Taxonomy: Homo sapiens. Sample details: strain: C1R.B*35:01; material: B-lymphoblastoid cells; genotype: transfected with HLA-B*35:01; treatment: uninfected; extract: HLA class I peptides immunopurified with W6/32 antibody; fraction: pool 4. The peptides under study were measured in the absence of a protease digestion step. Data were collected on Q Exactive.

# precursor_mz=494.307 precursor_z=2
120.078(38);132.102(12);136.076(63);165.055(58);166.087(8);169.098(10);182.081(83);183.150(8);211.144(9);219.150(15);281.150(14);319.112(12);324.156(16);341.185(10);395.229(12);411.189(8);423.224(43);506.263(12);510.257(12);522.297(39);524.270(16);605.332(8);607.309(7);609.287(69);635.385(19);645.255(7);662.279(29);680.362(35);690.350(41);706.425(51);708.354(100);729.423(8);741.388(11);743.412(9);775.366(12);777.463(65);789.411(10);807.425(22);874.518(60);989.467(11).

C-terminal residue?
Phenylalanine, symbol F.

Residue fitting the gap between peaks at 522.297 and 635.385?
The difference is 113.088, which corresponds to leucine or isoleucine (L/I), residue mass 113.084.

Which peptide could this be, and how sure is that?
* LPAALLSRF: 99%

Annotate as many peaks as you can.
y1 = 166.087, y4 = 522.297, y5 = 635.385, y6 = 706.425, y7 = 777.463, y8 = 874.518, b2 = 211.144, a2 = 183.150, F immonium = 120.078

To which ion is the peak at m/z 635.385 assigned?
Peak at m/z 635.385, assigned y5: the last 5 residues (LLSRF), charge 1+.

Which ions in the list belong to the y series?
y1, y4, y5, y6, y7 and y8.

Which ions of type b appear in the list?
b2.

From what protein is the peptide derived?
DNA replication licensing factor MCM7 (MCM7, P33993), residues 507 to 515.